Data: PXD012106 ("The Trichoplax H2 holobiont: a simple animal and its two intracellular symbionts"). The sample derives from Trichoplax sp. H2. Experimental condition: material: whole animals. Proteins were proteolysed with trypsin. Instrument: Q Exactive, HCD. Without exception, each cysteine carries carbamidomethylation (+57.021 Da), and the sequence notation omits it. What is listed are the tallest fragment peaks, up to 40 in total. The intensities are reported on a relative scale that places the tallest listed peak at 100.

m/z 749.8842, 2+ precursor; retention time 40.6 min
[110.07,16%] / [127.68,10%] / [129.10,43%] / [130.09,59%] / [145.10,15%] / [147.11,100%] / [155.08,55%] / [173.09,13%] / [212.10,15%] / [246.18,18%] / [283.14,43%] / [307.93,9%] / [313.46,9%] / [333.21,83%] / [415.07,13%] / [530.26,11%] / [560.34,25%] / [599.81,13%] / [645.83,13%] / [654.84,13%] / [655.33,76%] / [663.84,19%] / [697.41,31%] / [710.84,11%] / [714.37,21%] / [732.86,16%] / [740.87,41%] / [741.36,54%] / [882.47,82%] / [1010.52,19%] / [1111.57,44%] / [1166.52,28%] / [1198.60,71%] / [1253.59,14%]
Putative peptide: ATQSTQGQHNLSVK
Reliability: 99%
PTMs: none
Elemental formula: C61H103N21O23
Calculated mass: 1497.7536 Da
Explained intensity: 88%
Cleavages seen: 11 of 13
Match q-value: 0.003
From protein: Prostaglandin E synthase 2 (TRIADDRAFT_63654, B3RP64)
Position in protein: 99-112
Specificity: one end was not made by the enzyme
Assignments:
110.07 → Imm-H
129.10 → y(1)-H2O+
130.09 → y(1)-NH3+
145.10 → a(2)+
147.11 → y(1)+
155.08 → b(2)-H2O+
173.09 → b(2)+
246.18 → y(2)+
283.14 → b(3)-H2O+
333.21 → y(3)+
560.34 → y(5)+
599.81 → y(11)++
654.84 → y(12)-H2O++
655.33 → y(12)-NH3++
663.84 → y(12)++
697.41 → y(6)+
714.37 → y(13)++
740.87 → precursor-H2O++
741.36 → precursor-NH3++
882.47 → y(8)+
1010.52 → y(9)+
1111.57 → y(10)+
1198.60 → y(11)+
1253.59 → b(12)+